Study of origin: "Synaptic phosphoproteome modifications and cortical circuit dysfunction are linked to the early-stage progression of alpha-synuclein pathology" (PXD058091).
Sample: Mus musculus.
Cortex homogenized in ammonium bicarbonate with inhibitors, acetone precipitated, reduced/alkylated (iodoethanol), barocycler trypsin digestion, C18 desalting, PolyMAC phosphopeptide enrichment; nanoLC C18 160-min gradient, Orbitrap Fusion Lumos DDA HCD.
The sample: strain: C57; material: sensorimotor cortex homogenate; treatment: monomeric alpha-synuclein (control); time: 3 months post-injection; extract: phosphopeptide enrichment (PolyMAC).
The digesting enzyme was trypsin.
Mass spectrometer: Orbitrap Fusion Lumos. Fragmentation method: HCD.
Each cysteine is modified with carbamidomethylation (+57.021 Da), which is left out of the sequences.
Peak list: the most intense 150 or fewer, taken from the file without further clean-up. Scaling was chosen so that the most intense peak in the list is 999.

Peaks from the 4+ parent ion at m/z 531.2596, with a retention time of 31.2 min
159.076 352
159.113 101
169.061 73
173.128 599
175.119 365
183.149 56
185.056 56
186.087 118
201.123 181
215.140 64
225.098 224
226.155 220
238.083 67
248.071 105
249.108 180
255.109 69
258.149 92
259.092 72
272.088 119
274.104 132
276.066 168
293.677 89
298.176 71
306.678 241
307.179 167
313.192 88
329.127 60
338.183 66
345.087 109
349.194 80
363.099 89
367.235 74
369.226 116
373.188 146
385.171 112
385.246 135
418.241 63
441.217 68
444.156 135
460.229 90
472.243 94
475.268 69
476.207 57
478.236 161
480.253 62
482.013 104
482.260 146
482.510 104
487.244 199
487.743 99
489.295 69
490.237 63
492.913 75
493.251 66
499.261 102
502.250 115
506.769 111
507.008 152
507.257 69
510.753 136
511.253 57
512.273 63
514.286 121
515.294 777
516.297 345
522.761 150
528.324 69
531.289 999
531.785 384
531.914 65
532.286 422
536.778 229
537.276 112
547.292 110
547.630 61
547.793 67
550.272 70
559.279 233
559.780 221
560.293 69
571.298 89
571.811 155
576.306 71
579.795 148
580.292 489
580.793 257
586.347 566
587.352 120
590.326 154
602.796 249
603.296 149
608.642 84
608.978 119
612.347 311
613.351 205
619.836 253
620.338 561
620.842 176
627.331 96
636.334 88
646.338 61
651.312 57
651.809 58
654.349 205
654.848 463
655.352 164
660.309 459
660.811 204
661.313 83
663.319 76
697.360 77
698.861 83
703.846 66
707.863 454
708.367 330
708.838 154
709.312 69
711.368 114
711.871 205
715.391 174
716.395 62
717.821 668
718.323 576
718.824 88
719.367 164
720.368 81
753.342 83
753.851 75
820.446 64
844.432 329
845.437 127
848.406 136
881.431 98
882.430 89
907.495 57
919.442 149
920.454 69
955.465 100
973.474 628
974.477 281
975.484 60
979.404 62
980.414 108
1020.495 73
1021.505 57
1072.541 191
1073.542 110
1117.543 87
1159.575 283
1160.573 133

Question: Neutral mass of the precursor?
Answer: Using (m/z − 1.00728) × 4, the mass is 2121.009 Da.

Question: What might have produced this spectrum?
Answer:
- SLS[+79.9663]DPKPLSPTAEESAKER 0.90
- S[+79.9663]LSDPKPLSPTAEESAKER 0.05

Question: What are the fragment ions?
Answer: 173.128 a2 | 175.119 y1 | 201.123 b2 | 298.176 int(PLS) | 373.188 y10^3+ | 385.171 b4-98 | 460.229 y8^2+ | 472.243 y13^3+ | 510.753 y9^2+ | 511.253 y9^2+ M+1 | 547.292 y15^3+ | 547.630 y15^3+ M+1 | 550.272 y10-18^2+ | 559.279 y10^2+ | 559.780 y10^2+ M+1 | 590.326 y5 | 602.796 y11^2+ | 603.296 y11^2+ M+1 | 698.861 y13-18^2+ | 707.863 y13^2+ | 708.367 y13^2+ M+1 | 719.367 y6 | 720.368 y6 M+1 | 848.406 y7 | 907.495 b9-98 | 919.442 y8 | 1020.495 y9 | 1021.505 y9 M+1 | 1117.543 y10
Likely also present: SADCSVEEEPWKR (3+), giving 159.076 b2 | 274.104 b3 | 489.295 y3 | 586.347 y4 | 715.391 y5 | 844.432 y6 | 973.474 y7 | 1072.541 y8 | 1159.575 y9